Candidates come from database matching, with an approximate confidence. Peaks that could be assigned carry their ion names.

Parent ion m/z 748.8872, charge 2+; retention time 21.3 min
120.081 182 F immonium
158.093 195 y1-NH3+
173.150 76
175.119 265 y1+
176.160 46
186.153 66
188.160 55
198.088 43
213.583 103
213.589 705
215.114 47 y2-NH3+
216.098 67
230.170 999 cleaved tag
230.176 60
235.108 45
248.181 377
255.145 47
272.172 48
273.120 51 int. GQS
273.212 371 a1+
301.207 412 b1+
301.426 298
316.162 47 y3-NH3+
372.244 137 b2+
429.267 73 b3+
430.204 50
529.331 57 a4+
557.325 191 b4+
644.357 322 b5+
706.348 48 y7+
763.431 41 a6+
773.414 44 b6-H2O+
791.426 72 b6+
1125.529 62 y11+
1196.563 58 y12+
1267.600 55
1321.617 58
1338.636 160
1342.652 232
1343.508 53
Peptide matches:
1) (tmt)-AAGQSFSQGTTGR, firm, 99%
PTMs: a TMT 6/10/11-plex tag on the N-terminus
Precursor error: +1.1 ppm
Matched intensity: 58%
Bond coverage: 7 of 12
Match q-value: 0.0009
Source protein: Catenin delta-2 (Ctnnd2, O35927)
Protein positions: 197-209
Protein's organism: Mus musculus
Order taken from the database: S7-G12

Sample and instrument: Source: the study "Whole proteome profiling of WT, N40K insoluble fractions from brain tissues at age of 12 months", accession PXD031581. The sample comes from Mus musculus. Conditions of this sample: run type: fraction series; material: hippocampus; time: 12 months of age; extract: RIPA-insoluble fraction (8 M urea, 2% SDS); tmt mix: wild type and N40K transgenic; fraction: 36. The proteins underwent trypsin digestion. The peptide ions were fragmented by HCD; the mass spectrometer was Q Exactive HF.